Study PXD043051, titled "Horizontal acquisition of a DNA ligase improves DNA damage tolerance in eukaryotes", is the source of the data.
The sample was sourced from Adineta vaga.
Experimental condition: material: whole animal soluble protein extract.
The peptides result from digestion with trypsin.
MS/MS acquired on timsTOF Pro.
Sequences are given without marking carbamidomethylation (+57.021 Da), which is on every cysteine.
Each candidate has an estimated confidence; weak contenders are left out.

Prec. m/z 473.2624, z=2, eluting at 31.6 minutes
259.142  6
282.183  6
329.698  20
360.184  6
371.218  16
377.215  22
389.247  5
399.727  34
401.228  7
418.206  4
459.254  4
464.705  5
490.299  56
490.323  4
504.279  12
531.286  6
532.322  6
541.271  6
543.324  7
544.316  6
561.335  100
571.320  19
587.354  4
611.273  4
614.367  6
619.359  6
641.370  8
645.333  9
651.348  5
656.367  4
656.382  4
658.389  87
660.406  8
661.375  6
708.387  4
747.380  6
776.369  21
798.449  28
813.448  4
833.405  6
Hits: {"FGT(-h2o)PALTTR": 0.90}
PTMs: dehydration on T3
Elemental formula: C43H68N12O12
Calculated mass: 944.5080 Da
Explained intensity: 67%
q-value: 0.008
Neutral mass: 944.510 Da
Residues whose order the peaks leave open: T7-R9
Assignments: 259.142 = y2-NH3, 282.183 = int. PAL, 329.698 = y6 2+, 360.184 = y3-NH3, 371.218 = y7 2+, 377.215 = y3, 399.727 = y8 2+, 490.299 = y4, 543.324 = y5-H2O, 561.335 = y5, 658.389 = y6, 798.449 = y8